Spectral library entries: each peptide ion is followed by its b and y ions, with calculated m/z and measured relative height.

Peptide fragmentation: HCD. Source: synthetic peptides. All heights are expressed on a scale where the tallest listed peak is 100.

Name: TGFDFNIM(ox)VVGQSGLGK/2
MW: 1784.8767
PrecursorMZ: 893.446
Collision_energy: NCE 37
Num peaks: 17
147.113 20 y1
159.076 26 b2
204.134 54 y2
306.145 13 b3
317.218 17 y3
374.240 40 y4
421.172 53 b4
461.272 69 y5
568.240 5 b5
589.330 9 y6
646.352 100 y7
682.283 4 b6
745.420 58 y8
844.489 31 y9
991.524 17 y10
1104.608 4 y11
1218.651 5 y12

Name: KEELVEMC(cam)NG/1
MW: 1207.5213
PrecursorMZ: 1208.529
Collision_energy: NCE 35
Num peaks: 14
190.082 4 y2
258.145 53 b2
350.113 32 y3
387.187 48 b3
481.153 17 y4
500.271 62 b4
599.340 100 b5
610.196 4 y5
709.264 6 y6
728.383 70 b6
822.348 4 y7
859.423 45 b7
1019.454 20 b8
1133.497 12 b9

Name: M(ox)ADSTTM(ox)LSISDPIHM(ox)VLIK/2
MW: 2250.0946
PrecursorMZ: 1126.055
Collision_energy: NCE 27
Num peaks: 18
147.113 19 y1
219.080 19 b2
260.197 25 y2
334.107 25 b3
373.281 44 y3
421.139 19 b4
472.349 19 y4
756.444 44 y6
883.354 50 b8
959.505 50 y17(2+)
966.581 100 y8
996.460 25 b18(2+)
1081.607 31 y9
1168.639 100 y10
1281.724 25 y11
1285.529 38 b12
1368.755 94 y12
1481.840 31 y13

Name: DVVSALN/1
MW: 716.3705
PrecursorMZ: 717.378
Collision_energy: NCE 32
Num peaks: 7
133.061 16 y1
215.103 79 b2
246.145 23 y2
314.171 100 b3
401.203 15 b4
404.214 12 y4
472.240 13 b5

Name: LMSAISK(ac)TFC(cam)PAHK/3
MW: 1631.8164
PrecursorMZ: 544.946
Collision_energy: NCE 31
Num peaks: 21
147.113 14 y1
245.132 26 b2
284.172 22 y2
332.164 7 b3
355.209 5 y3
403.201 7 b4
430.708 2 y7(2+)
452.262 67 y4
515.761 16 y8(2+)
559.277 51 y9(2+)
612.292 41 y5
615.819 36 y10(2+)
651.337 13 y11(2+)
694.853 49 y12(2+)
759.361 56 y6
760.373 27 y13(2+)
860.408 100 y7
1030.514 35 y8
1117.546 91 y9
1230.630 9 y10
1301.667 2 y11

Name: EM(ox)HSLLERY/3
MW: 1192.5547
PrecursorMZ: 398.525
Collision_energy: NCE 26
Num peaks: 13
182.081 14 y1
290.658 8 y4(2+)
307.634 1 b5(2+)
338.182 11 y2
414.144 2 b3
459.246 2 y7(2+)
467.225 100 y3
501.176 4 b4
532.763 3 y8(2+)
580.309 55 y4
614.260 4 b5
693.393 3 y5
780.425 1 y6

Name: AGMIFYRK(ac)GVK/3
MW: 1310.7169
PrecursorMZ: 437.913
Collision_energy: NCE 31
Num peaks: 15
129.066 17 b2
147.113 31 y1
246.181 6 y2
260.106 7 b3
303.203 5 y3
396.740 15 y6(2+)
470.274 100 y7(2+)
473.308 7 y4
526.816 89 y8(2+)
592.336 37 y9(2+)
620.847 95 y10(2+)
629.409 13 y5
792.473 43 y6
939.541 77 y7
1052.625 18 y8